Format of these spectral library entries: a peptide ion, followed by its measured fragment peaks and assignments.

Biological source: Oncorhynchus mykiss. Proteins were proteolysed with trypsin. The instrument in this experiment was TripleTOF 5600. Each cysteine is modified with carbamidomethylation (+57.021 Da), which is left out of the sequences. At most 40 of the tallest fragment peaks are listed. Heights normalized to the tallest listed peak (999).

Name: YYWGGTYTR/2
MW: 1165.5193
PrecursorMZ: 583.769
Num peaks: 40
210.114 25
216.143 25
219.119 25
261.088 25
262.117 37
269.127 25
287.154 25
288.208 25
299.142 227 a2
313.149 25
327.136 88 b2
333.150 38
357.187 37
358.171 25
412.206 37
439.226 37 y3
440.197 37
471.256 37
503.261 37
570.240 76 b4
597.299 64 y5
637.284 25 y6-NH3
654.318 543 y6
655.333 75
747.881 37
749.439 62
762.350 50
805.351 37
806.325 37
822.383 37 y7-H2O
827.368 25
840.400 999 y7
841.417 151
859.415 25
879.425 25
882.460 25
1003.450 62 y8
1003.520 12
1017.535 26
1437.662 13
Match probability: 0.99

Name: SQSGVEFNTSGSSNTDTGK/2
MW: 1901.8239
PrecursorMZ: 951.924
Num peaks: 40
216.095 416 b2
226.122 90
229.122 225
244.128 225 internal SGV
249.120 90
255.105 135
303.134 135 b3
305.180 272 y3
324.134 135
342.145 180 b4-H2O
355.153 225
373.158 225
414.195 135
420.208 180 y4
431.217 270
442.203 135
443.194 135
459.234 180
521.260 269 y5
540.228 92
544.200 92
562.219 92
570.230 135
571.227 135 b6-NH3
588.259 135 b6
635.323 187
722.333 180 y7
723.292 135
866.391 638 y9
1007.397 135
1032.553 231
1054.456 678 y11
1150.493 92 y12-H2O
1168.493 772 y12
1280.545 180
1298.533 128 y13-NH3
1315.589 904 y13
1426.652 135
1427.554 92
1444.620 999 y14
Match probability: 0.99

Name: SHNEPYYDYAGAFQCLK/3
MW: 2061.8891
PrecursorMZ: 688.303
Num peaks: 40
201.125 108
203.087 328
207.113 138
215.140 108
225.091 109
252.106 109
276.134 220 internal FQ
279.097 190 internal YD
323.135 108
332.132 255
348.189 82
401.154 109
416.282 135
420.227 163 y3
442.159 148 internal YYD
451.157 82 b4-NH3
468.184 408 b4
531.263 135 y4-NH3
539.217 162
548.284 163 y4
676.393 108
695.376 303
703.356 247
728.290 336 b6
766.391 138 y6
818.407 494
819.378 109
823.414 856 y7
844.404 108
863.386 82
894.428 135
894.489 162
895.460 136
911.457 109
931.482 473
1006.398 999 b8
1044.542 218
1057.506 109 y9
1169.450 136 b9
1173.592 191
Match probability: 0.99

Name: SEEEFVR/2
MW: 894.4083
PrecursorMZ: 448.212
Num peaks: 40
213.087 13
217.082 171 b2
219.153 13
231.091 13
242.153 17
243.135 13
245.079 13
257.158 25 y2-NH3
259.092 31 internal EE
274.184 44 y2
342.014 31
343.019 44
344.015 71
346.127 37 b3
379.209 22
415.678 22
421.254 124 y3
426.644 26
432.094 49
439.210 22 p-H2O 2+
517.281 35
532.285 48 y4-H2O
550.297 268 y4
551.314 31
564.744 22
623.275 18
624.304 18
640.329 27
654.330 39
661.335 80 y5-H2O
662.361 17
677.398 18
679.339 999 y5
711.321 13
728.406 21
790.369 31 y6-H2O
808.370 24 y6
808.426 14
826.407 13
857.466 22
Match probability: 0.99